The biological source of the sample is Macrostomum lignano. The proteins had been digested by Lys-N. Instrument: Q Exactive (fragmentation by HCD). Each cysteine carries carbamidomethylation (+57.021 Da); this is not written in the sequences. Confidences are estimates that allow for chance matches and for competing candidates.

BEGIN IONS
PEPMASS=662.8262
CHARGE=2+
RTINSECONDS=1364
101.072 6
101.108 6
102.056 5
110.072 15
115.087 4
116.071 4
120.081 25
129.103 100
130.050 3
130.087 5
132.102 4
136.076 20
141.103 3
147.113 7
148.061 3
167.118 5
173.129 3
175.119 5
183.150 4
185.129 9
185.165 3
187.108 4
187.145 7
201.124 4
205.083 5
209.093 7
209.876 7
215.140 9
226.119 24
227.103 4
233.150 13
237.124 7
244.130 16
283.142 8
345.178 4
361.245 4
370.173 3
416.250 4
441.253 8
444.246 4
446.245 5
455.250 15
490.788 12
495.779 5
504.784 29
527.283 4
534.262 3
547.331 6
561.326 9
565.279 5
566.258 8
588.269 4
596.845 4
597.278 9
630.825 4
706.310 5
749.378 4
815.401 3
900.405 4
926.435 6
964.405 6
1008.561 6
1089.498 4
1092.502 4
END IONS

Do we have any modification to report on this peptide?
Yes; oxidation on M5.

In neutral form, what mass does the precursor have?
(m/z − 1.00728) × 2 = 1323.638 Da.

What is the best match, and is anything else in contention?
KDTVM[Oxidation]DSGNKTI (0.99)

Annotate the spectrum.
132.102 y1, 233.150 y2, 361.245 y3, 244.130 b2, 345.178 b3, 444.246 b4, 706.310 b6, 964.405 b9, 1092.502 b10, 597.278 b11^2+, 215.140 y2-H2O, 226.119 b2-H2O, 227.103 b2-NH3, 527.283 b5-CH4SO, 900.405 b9-CH4SO, 588.269 b11-H2O^2+, 101.108 a1, 416.250 a4, 630.825 parent-CH4SO^2+

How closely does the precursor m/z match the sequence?
The computed m/z is 662.8243; the error is therefore +2.9 ppm.

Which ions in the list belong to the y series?
y1, y2 and y3.

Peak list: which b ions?
b2, b3, b4, b6, b9, b10 and b11.